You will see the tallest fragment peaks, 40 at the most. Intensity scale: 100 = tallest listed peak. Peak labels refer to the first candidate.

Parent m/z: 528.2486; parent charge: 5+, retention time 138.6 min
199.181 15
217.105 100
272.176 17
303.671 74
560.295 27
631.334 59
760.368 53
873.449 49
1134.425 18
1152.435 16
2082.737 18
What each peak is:
mz,ion
560.295,y4+
631.334,y5+ +A
760.368,y6+ +E
873.449,y7+ +L
1152.435,b10+
1134.425,b10-H2O+
Peptide: YGEDDDRVDSIAEWLLEAFHTR - 60%
Measured neutral mass: 2636.207 Da

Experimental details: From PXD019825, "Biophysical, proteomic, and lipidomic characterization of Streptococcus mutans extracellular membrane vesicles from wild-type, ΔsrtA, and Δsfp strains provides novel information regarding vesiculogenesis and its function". Species of origin: Streptococcus mutans serotype C. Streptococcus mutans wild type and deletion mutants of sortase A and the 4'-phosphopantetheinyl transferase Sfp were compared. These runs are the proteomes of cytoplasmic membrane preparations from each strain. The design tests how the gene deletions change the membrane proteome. Sample details: material: cytoplasmic membrane; medium: Terleckyj defined medium; genotype: wild type. The protease here was trypsin. Acquired on Q Exactive HF.